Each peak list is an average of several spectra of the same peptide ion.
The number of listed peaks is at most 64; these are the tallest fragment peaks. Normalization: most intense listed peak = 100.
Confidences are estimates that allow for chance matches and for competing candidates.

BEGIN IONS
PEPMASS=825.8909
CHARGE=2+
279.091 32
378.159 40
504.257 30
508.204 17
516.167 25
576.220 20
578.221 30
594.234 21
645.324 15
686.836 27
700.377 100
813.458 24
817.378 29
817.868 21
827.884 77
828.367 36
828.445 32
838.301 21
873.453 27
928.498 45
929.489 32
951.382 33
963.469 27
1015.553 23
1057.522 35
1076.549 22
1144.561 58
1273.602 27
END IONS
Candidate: YDVESEDLPVLEDK, probability 99%
Chemical formula: C72H111N15O29; Calculated mass: 1649.7672 Da
Peaks accounted for: 279.09 b2 | 378.16 b3 | 504.26 y4 | 576.22 b5-H2O | 594.23 b5 | 686.84 y12²⁺ | 700.38 y6 | 813.46 y7 | 817.38 prec-NH3²⁺ | 817.87 prec-NH3²⁺ 13C | 838.30 b7 | 928.50 y8 | 929.49 y8 13C | 951.38 b8 | 1057.52 y9 | 1144.56 y10 | 1273.60 y11

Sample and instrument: Species sampled: Zea mays. Which fragmentation method? CID.